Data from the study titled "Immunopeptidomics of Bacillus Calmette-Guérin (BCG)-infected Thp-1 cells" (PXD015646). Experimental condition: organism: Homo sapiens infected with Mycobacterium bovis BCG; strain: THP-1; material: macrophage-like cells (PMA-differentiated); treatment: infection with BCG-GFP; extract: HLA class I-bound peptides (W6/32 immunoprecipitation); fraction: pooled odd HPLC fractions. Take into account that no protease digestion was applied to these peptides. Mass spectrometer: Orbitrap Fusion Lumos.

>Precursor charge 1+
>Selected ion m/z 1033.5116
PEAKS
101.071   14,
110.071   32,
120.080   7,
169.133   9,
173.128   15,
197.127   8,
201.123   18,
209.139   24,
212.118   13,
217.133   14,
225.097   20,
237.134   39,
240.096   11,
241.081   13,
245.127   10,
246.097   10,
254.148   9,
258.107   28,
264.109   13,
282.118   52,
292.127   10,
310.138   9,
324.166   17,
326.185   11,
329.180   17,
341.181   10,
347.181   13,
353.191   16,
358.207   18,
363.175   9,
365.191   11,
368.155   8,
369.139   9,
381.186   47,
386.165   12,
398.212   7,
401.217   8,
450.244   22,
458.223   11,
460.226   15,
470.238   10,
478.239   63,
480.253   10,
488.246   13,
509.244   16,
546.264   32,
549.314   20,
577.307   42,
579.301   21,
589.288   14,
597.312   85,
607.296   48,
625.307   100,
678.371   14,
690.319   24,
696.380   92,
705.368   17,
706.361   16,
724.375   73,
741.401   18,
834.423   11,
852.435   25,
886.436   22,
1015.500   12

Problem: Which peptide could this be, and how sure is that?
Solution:
  FPVGSHVQY (almost certain)

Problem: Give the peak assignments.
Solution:
101.071 imm. Q
110.071 imm. H
120.080 imm. F
217.133 a2
245.127 b2
254.148 int PVG
264.109 int GSH-H2O
282.118 int GSH
292.127 y2-H2O
310.138 y2
324.166 int SHV
341.181 int PVGS
365.191 int HVQ
381.186 int VGSH
401.217 b4
470.238 b5-H2O
478.239 int PVGSH
488.246 b5
546.264 y4
577.307 int PVGSHV
597.312 a6
607.296 b6-H2O
625.307 b6
690.319 y6
696.380 a7
706.361 b7-H2O
724.375 b7
834.423 b8-H2O
852.435 b8
886.436 y8
1015.500 p-H2O

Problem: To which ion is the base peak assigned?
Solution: You are looking at b6 at m/z 625.307, which corresponds to the first 6 residues (FPVGSH), charge 1+.

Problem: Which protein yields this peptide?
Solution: Seizure 6-like protein 2 (SEZ6L2, Q6UXD5, Homo sapiens), residues 723 to 731.